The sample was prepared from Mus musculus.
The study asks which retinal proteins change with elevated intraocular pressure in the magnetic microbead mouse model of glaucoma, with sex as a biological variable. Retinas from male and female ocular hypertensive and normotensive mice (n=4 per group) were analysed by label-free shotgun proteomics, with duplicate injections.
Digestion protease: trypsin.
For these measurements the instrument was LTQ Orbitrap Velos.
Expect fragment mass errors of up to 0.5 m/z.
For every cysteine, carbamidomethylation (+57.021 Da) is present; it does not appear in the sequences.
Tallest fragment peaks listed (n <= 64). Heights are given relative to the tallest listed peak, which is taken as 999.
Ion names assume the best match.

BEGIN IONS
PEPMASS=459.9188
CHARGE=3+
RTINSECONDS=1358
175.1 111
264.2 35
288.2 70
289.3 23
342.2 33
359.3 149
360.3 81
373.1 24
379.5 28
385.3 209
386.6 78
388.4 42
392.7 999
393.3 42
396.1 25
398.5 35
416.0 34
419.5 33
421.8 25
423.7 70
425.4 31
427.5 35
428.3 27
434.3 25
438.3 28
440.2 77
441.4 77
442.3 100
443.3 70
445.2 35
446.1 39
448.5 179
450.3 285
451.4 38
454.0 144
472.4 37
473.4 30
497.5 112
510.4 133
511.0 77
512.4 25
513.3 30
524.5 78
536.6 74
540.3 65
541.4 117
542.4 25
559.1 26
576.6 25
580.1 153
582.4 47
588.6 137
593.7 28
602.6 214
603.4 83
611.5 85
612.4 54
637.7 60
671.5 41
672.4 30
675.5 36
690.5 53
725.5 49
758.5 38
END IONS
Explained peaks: 288.2 is y2 +IR; 385.3 is y3 +P; 541.4 is y4 +R; 510.4 is y8(2+); 588.6 is y9(2+) +R; 392.7 is y9(3+); 359.3 is b3 +SDR; 472.4 is b4 +L; 690.5 is b6 +MS; 497.5 is b8(2+) +FR; 602.6 is b10(2+) +PI; 175.1 is y1 or a2; 542.4 is y4 13C
Suggested sequence: SDRLMSFRPIR (prob. 0.99)
PTMs: none; Molecular formula: C59H100N20O16S; Calculated mass: 1376.7347 Da; Bond coverage: 8 of 10; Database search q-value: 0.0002; Organism: Mus musculus; Neutral mass: 1376.735 Da; Residues the ladder does not order: S1-D2, M5-S6